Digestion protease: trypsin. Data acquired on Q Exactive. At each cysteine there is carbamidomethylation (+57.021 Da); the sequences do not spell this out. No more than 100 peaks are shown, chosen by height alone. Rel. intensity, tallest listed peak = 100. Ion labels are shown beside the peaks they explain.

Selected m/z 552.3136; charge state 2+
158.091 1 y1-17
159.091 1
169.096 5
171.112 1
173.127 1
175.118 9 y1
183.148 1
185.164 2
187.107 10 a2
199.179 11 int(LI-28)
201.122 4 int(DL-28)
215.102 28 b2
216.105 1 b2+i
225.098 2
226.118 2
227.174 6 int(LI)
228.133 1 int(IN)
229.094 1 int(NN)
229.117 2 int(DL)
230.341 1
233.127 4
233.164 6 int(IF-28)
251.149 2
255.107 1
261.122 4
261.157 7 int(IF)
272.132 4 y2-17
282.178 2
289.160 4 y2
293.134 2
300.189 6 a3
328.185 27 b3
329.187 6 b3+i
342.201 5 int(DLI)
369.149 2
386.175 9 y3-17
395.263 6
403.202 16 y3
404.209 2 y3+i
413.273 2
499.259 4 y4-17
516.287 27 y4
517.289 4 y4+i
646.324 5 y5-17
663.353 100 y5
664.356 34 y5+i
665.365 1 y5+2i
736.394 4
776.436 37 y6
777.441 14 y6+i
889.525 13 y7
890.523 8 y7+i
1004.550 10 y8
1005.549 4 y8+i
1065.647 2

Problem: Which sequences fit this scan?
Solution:
1. VDLIFINNR [high, 99%]